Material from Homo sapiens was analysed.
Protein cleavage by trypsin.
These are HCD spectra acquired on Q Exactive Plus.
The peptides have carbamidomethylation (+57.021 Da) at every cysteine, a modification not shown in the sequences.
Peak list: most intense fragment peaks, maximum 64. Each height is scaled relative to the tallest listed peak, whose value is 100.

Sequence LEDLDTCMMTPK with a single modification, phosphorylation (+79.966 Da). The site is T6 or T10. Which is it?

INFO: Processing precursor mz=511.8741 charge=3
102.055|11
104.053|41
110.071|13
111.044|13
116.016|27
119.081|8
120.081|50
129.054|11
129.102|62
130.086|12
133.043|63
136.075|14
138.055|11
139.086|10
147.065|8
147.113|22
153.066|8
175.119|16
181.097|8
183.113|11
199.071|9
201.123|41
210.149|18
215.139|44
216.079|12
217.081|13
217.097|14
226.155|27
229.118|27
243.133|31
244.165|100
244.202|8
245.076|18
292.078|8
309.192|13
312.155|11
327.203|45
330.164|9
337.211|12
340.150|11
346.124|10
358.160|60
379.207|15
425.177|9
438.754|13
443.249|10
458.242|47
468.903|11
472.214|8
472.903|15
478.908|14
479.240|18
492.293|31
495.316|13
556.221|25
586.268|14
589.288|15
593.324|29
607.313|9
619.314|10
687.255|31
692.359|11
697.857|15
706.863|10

The modification resides on T10; written in full, LEDLDTCMMT(ph)PK. A fit to y3+ at 425.177, y4+ at 556.221 and y5+ at 687.255 is obtained with T10 and not with T6.

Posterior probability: 0.99
Ions assigned: {"102.055": "E immonium", "104.053": "M immonium", "129.102": "y1-H2O+", "130.086": "y1-NH3+", "133.043": "C(cam) immonium", "147.113": "y1+", "215.139": "a2+", "226.155": "y2-H2O+", "243.133": "b2+", "244.165": "y2+", "327.203": "y3-H3PO4+", "330.164": "a3+", "340.150": "b3-H2O+", "358.160": "b3+", "425.177": "y3+", "458.242": "y4-H3PO4+", "556.221": "y4+", "586.268": "b5+", "589.288": "y5-H3PO4+", "687.255": "y5+"}